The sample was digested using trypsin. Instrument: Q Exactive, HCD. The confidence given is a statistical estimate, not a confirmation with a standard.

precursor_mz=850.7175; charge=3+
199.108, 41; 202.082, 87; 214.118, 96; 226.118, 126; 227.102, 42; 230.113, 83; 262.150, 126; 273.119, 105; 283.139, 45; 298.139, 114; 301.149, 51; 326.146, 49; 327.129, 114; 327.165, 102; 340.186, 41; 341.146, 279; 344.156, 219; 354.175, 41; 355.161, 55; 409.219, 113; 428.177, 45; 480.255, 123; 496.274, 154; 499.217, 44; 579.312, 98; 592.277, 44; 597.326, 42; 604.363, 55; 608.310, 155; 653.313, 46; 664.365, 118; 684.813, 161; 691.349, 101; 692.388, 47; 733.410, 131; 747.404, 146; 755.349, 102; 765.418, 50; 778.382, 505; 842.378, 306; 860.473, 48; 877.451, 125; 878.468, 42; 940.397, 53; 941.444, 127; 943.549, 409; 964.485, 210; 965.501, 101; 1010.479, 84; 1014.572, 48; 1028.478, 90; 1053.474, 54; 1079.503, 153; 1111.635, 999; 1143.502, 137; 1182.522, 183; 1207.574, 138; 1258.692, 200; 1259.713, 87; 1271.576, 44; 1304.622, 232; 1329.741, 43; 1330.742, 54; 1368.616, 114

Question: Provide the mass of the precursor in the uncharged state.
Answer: It is 2549.131 Da, since (m/z − 1.00728) × 3 gives that value.

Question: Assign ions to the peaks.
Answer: 262.150 y2 +SR, 409.219 y3 +F, 480.255 y4 +A, 608.310 y5 +Q, 755.349 y6 +M[+15.9949], 842.378 y7 +S, 941.444 y8 +V, 1028.478 y9 +S, 1143.502 y10 +D, 1271.576 y12 +GA, 1368.616 y13 +P, 684.813 y13++, 428.177 b5, 499.217 b6 +A, 940.397 b11, 1053.474 b12 +L, 1182.522 b13 +E, 691.349 y6-CH4SO, 778.382 y7-CH4SO, 877.451 y8-CH4SO, 964.485 y9-CH4SO, 1010.479 y9-H2O, 1079.503 y10-CH4SO, 1304.622 y13-CH4SO, 226.118 internal AGP, 230.113 internal TGA, 283.139 internal GAGP, 298.139 internal PEA, 327.165 internal PTGA, 340.186 internal LEP, 341.146 internal PGAD, 355.161 internal AGPE

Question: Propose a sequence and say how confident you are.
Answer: GDPTGAGPEASLEPGADSVSM[+15.9949]QAFSR, probability 0.99

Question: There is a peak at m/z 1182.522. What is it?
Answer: The signal at m/z 1182.522 corresponds to b13, namely the first 13 residues (GDPTGAGPEASLE), charge 1+.

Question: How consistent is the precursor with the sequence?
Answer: -1.3 ppm, based on a calculated m/z of 850.7186.

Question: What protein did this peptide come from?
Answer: RNA-binding protein 10 (RBM10, P98175), residues 473 to 498.

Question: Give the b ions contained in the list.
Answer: b5, b6, b11, b12 and b13.